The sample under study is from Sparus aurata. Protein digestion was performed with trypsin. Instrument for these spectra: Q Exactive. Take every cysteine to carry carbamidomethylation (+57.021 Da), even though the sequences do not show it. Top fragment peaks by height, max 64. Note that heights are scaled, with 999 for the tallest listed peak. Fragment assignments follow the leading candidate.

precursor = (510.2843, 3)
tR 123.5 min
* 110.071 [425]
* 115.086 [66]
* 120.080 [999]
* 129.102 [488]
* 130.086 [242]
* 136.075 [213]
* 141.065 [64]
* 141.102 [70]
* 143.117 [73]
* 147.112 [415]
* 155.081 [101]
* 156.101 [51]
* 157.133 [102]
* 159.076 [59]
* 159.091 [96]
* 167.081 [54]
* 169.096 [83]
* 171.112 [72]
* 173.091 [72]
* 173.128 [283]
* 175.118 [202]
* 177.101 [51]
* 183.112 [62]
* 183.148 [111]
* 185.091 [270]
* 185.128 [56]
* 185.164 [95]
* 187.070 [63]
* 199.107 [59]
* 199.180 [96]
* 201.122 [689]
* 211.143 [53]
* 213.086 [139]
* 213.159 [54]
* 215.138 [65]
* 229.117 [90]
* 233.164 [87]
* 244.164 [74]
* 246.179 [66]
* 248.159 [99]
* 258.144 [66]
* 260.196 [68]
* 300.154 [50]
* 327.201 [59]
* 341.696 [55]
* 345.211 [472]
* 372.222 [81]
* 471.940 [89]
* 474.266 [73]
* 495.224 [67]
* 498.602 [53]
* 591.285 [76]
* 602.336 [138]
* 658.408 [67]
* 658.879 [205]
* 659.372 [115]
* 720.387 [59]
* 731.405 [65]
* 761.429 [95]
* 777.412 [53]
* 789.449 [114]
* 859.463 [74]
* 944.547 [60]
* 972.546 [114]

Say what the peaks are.
y1 +K 147.112; y2 +T 248.159; y3 +P 345.211; y6 +EFV 720.387; y10^2+ 602.336; y11^2+ +I 658.879; y12^3+ +P 471.940; b2 +DP 213.086; y1-18 129.102; y1-17 130.086; y3-18 327.201; a2 185.091; imm(F) 120.080

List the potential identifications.
DPIDRLVEFVPTK [firm]